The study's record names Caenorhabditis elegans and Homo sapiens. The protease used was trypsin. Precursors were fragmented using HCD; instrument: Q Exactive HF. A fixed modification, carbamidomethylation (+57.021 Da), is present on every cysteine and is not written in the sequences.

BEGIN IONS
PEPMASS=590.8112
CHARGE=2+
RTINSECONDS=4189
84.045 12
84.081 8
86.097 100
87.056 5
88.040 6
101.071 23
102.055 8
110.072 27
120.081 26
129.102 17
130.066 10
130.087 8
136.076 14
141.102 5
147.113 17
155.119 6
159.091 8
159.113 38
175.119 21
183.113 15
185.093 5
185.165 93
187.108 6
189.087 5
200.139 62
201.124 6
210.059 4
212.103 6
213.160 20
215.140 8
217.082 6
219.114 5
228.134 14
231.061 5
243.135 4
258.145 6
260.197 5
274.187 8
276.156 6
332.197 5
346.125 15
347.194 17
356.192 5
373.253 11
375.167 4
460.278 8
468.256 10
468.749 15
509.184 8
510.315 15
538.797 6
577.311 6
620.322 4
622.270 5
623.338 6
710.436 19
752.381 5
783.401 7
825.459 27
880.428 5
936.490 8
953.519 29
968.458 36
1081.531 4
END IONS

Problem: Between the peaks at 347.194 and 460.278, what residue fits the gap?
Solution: Taking the difference yields 113.084, in agreement with leucine or isoleucine (L/I), residue mass 113.084.

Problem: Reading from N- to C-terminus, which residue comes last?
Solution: K, lysine.

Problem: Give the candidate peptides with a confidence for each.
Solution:
#1 VISEEYLAEK 0.99

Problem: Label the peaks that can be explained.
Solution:
84.045 → imm. E-H2O
84.081 → imm. K-NH3
86.097 → imm. L/I
102.055 → imm. E
129.102 → y1-H2O
130.087 → y1-NH3
136.076 → imm. Y
147.113 → y1
185.165 → a2
213.160 → b2
258.145 → y2-H2O
276.156 → y2
346.125 → internal-SEE
347.194 → y3
460.278 → y4
623.338 → y5
752.381 → y6
968.458 → y8
1081.531 → y9
Likely co-fragmented peptide: NLQDSLHVVR, charge 2, m/z 590.83; its peaks: y1 175.119, b2 228.134, y2 274.187, b3 356.192, y3 373.253, y4 510.315, y7 825.459, y8 953.519